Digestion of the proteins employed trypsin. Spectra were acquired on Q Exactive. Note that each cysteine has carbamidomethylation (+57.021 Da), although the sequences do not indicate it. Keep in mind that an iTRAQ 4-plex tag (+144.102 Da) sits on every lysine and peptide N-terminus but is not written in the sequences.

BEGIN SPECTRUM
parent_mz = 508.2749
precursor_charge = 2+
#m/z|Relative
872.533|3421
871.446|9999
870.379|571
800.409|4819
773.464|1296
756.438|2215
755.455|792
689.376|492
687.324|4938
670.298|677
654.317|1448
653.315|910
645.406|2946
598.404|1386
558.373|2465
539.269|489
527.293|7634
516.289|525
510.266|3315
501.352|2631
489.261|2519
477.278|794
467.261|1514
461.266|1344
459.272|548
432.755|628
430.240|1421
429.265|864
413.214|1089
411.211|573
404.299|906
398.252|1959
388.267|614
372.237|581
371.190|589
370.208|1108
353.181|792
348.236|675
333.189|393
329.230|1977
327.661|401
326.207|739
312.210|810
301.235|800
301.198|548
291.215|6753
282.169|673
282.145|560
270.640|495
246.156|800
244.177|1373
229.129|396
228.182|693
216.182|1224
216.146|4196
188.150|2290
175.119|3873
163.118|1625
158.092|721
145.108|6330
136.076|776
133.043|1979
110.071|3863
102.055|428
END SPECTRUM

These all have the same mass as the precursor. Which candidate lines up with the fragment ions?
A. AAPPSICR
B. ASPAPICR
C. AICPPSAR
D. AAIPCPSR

Candidate C. In terms of matched b and y ions, the counts are 3 for A, 3 for B, 10 for C and 3 for D.

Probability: 99%
Explained peaks: C(cam) immonium at 133.043; whole tag at 145.108; y1-NH3 at 158.092; y1 at 175.119; a1 at 188.150; b1 at 216.146; y2-NH3 at 229.129; y2 at 246.156; internal-PPS at 282.145; a2 at 301.235; b2 at 329.230; y3 at 333.189; internal-PPSA at 353.181; y4-NH3 at 413.214; y4 at 430.240; a3 at 461.266; b3 at 489.261; y5-NH3 at 510.266; y5 at 527.293; y6-NH3 at 670.298; y6 at 687.324; y7 at 800.409